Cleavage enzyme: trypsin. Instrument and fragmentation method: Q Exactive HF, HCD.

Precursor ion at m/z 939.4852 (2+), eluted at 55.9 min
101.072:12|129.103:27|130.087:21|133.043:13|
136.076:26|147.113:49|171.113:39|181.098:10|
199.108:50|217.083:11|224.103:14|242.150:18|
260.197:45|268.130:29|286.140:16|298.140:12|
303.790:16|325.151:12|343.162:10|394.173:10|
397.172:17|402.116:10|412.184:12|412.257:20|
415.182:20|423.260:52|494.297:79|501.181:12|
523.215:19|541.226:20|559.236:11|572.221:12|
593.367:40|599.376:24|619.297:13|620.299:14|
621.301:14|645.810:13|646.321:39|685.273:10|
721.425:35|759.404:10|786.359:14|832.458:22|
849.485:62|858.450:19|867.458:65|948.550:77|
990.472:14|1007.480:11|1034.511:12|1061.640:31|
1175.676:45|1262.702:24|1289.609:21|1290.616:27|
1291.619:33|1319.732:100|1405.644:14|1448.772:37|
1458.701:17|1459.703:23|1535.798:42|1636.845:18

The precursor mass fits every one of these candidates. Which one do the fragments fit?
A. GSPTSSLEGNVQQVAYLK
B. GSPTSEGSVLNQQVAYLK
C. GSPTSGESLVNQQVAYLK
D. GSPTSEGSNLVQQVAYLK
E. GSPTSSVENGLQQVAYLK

Final answer: D, GSPTSEGSNLVQQVAYLK.

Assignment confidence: secure, 99%
Identified fragments:
ion	m/z
y12+	1319.732
y4+	494.297
y8+	948.550
y16++	867.458
y7+	849.485
y3+	423.260
PT internal	199.108
y1+	147.113
y2+	260.197
y10+	1175.676
y14+	1535.798
y5+	593.367
VA internal	171.113
y13+	1448.772
y6+	721.425
y9+	1061.640
SPT-H2O internal	268.130
y1-H2O+	129.103
imm(Y)	136.076
y11+	1262.702
y7-NH3+	832.458
y1-NH3+	130.087
b6-H2O+	541.226
PTSE internal	415.182
y16-H2O++	858.450
y15+	1636.845
SPT internal	286.140
b3-H2O+	224.103
b4-H2O+	325.151
b5-H2O+	412.184
imm(Q)	101.072
b6+	559.236
SE internal	217.083
b4+	343.162
PT-H2O internal	181.098
y14-H2O++	759.404
b8-H2O+	685.273